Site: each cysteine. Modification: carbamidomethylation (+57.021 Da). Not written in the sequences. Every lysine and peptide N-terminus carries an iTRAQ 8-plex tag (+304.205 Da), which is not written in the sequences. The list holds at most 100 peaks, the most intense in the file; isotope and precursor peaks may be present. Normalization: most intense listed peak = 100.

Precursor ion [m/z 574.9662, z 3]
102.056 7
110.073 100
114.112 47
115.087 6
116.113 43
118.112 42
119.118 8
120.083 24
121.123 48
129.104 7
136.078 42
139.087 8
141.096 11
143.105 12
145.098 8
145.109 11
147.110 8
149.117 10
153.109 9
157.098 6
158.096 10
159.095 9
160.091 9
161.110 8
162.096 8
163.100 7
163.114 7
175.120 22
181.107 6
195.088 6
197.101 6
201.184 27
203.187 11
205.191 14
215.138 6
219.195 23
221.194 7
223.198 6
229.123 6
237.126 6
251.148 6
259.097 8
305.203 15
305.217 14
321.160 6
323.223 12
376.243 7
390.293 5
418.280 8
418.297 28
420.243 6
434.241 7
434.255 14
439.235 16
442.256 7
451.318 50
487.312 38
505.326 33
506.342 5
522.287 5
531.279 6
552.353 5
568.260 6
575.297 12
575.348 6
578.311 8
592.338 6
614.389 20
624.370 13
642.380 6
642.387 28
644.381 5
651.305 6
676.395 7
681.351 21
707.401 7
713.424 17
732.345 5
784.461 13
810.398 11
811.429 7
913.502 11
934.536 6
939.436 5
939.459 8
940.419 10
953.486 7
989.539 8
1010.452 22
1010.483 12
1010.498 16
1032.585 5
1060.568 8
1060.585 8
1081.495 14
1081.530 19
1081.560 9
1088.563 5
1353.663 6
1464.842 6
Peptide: ISHAAEELETYR
ID confidence: firm, 99%
PTMs: only the fixed ones
Calculated mass: 1721.8891 Da
Precursor neutral mass: 1721.877 Da
Stretches of unproven order: T10-Y11
Peak identities:
ion	m/z
immonium H	110.073
reporter ion	121.123
reporter ion	114.112
reporter ion	116.113
reporter ion	118.112
immonium Y	136.078
b2-H2O	487.312
b2	505.326
b3	642.387
b1	418.297
y1	175.120
y5	681.351
a3	614.389
y9	1081.530
b4	713.424
y3	439.235
b5	784.461
b3-H2O	624.370
y8	1010.483
y6	810.398
b6	913.502
reporter ion	119.118
b8 2+	578.311
immonium E	102.056
y2-NH3	321.160
y7	939.436

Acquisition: This sample is of Felis catus origin. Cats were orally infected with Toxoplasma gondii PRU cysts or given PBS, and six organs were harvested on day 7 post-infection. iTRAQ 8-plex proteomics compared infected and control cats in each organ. Conditions of this sample: time: 7 days post-infection. The peptides result from digestion with trypsin. The experiment used TripleTOF 5600 as its mass spectrometer.